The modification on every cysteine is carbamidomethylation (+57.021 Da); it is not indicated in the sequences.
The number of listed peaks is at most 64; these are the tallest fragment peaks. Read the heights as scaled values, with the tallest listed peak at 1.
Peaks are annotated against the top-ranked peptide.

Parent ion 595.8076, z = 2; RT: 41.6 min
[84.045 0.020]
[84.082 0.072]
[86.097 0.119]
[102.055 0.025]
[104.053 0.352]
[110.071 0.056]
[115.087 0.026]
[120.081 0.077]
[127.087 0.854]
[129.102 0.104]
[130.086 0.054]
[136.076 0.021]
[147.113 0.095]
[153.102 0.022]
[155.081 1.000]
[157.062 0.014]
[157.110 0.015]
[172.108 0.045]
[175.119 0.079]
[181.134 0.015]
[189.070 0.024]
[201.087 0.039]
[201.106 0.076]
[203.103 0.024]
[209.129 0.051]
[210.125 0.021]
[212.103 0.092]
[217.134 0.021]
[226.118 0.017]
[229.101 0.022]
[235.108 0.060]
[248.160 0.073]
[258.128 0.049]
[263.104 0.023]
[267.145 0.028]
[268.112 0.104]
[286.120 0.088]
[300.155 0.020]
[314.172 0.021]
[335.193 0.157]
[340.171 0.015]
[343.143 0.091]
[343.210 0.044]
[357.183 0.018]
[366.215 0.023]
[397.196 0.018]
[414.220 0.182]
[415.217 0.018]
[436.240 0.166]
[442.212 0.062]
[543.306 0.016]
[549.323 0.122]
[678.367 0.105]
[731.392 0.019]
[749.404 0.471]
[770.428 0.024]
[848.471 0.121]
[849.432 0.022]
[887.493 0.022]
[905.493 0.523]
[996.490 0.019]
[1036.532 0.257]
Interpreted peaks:
  147.113 y1 +K
  248.160 y2 +T
  335.193 y3 +S
  436.240 y4 +T
  549.323 y5 +L
  678.367 y6 +E
  749.404 y7 +A
  848.471 y8 +V
  905.493 y9 +G
  1036.532 y10 +M
  155.081 b2 +GP
  286.120 b3 +M
  343.143 b4 +G
  442.212 b5 +V
  129.102 y1-H2O
  130.086 y1-NH3
  731.392 y7-H2O
  268.112 b3-H2O
  127.087 a2
  258.128 a3
  189.070 int(MG)
  201.087 int(AE)
  201.106 int(PM-CO)
  229.101 int(PM)
  300.155 int(VAE)
  314.172 int(AEL)
  415.217 int(AELT)
  84.045 E-H2O immonium
  84.082 K-NH3 immonium
  86.097 L/I immonium
  102.055 E immonium
  104.053 M immonium
Candidate: GPMGVAELTSTK
How sure: firm
Close rivals: none
Chemical formula: C50H87N13O18S; Precursor error: -0.5 ppm; Bonds covered: 10 of 11; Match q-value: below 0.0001; Neutral mass: 1189.601 Da; Order not fixed by the main ion series: G1-P2

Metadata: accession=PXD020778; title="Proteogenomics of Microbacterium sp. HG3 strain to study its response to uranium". Species sampled: Microbacterium sp. Conditions of this sample: strain: HG3. Peptides were generated by digestion with trypsin. Instrument | Q Exactive HF.